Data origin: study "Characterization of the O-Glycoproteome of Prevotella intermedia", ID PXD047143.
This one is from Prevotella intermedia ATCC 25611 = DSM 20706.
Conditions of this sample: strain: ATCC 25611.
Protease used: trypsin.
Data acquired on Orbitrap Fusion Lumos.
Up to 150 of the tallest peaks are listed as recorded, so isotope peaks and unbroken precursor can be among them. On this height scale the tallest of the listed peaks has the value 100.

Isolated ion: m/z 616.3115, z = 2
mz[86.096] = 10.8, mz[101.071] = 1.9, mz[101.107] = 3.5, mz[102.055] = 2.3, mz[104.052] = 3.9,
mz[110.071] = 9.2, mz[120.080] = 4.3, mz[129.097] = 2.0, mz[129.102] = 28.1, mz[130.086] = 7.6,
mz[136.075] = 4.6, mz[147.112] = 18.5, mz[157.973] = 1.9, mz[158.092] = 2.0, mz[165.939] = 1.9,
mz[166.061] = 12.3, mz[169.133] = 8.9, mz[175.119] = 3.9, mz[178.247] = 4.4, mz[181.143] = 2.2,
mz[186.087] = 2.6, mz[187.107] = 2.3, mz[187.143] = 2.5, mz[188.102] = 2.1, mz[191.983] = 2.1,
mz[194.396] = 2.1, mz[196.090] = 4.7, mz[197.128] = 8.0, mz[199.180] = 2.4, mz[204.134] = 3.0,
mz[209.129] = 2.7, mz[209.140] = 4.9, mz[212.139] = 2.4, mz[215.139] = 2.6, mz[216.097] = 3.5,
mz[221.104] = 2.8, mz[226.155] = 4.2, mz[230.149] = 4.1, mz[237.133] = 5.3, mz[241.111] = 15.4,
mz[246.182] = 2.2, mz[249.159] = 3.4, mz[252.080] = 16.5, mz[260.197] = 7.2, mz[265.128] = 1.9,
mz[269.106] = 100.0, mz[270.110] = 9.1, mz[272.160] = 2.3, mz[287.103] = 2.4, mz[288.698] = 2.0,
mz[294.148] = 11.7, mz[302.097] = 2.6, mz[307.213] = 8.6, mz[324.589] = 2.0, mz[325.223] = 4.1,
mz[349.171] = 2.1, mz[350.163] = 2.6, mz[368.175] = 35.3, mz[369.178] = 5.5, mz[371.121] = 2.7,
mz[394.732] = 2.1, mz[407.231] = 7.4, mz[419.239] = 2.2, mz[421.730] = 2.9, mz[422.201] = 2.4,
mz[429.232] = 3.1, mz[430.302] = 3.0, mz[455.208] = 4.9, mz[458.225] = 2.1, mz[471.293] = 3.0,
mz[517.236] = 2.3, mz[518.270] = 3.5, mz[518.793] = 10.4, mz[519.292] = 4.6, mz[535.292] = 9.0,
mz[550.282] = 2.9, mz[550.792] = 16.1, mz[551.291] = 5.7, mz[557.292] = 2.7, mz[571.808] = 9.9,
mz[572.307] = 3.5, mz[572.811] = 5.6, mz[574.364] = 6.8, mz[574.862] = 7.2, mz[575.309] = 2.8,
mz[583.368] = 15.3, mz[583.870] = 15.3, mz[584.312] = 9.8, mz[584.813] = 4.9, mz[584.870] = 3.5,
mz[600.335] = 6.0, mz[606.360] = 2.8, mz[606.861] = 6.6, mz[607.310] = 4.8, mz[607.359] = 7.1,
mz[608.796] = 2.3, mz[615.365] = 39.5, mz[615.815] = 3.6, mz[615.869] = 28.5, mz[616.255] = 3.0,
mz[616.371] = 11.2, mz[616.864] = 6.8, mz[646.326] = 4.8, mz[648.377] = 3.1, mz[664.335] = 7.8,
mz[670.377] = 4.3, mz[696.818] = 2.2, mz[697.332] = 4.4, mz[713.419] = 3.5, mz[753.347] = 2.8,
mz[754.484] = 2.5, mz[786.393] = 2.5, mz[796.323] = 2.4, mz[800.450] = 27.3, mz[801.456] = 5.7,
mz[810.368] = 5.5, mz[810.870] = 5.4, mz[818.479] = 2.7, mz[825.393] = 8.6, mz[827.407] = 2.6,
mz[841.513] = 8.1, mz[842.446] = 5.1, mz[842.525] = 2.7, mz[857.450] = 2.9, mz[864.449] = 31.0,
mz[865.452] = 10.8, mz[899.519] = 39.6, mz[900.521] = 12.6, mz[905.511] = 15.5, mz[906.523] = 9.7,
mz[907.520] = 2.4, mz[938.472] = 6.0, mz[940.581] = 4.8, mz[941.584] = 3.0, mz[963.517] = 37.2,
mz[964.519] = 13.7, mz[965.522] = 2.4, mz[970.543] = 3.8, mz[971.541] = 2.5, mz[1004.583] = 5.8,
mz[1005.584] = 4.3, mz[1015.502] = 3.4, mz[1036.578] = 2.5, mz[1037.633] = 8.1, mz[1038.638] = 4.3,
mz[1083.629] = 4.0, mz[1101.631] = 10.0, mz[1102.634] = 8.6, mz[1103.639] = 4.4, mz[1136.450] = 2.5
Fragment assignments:
  147.11 y1+
  294.15 y2+
  407.23 y3+
  535.29 y4+
  664.34 y5+
  864.45 y7+
  963.52 y8+
  550.79 y9++
  269.11 b2+
  368.18 b3+
  455.21 b4+
  697.33 b6+
  349.17 b6++
  825.39 b7+
  938.47 b8+
  129.10 y1-H2O+
  130.09 y1-NH3+
  230.15 y2-CH4SO+
  471.29 y4-CH4SO+
  518.27 y4-NH3+
  600.34 y5-CH4SO+
  646.33 y5-H2O+
  713.42 y6-CH4SO+
  800.45 y7-CH4SO+
  899.52 y8-CH4SO+
  1036.58 y9-CH4SO+
  518.79 y9-CH4SO++
  350.16 b3-H2O+
  550.28 b5-H2O+
  241.11 a2+
  584.31 parent-CH4SO++
  607.31 parent-H2O++
  187.11 VS internal
  209.14 HV-CO internal
  237.13 HV internal
  429.23 VSIE internal
  458.23 SIEQ internal
  86.10 imm L/I
  101.07 imm Q
  101.11 imm K
  102.06 imm E
  104.05 imm M
  110.07 imm H
  270.11 b2+ isotope
  369.18 b3+ isotope
  519.29 y9-CH4SO++ isotope
  551.29 y9++ isotope
  584.81 parent-CH4SO++ isotope
  801.46 y7-CH4SO+ isotope
  865.45 y7+ isotope
  900.52 y8-CH4SO+ isotope
  964.52 y8+ isotope
  965.52 y8+ 2nd isotope
Top hit: MHVSIEQLM[Oxidation]K
Confidence: almost certain, 99%
Elemental formula: C52H90N14O16S2 | Calculated monoisotopic mass: 1230.6101 Da | Precursor error: -1.3 ppm | Matched intensity: 54% | Cleavages seen: 9 of 9 | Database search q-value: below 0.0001 | Neutral mass: 1230.608 Da | Residues the ladder does not order: none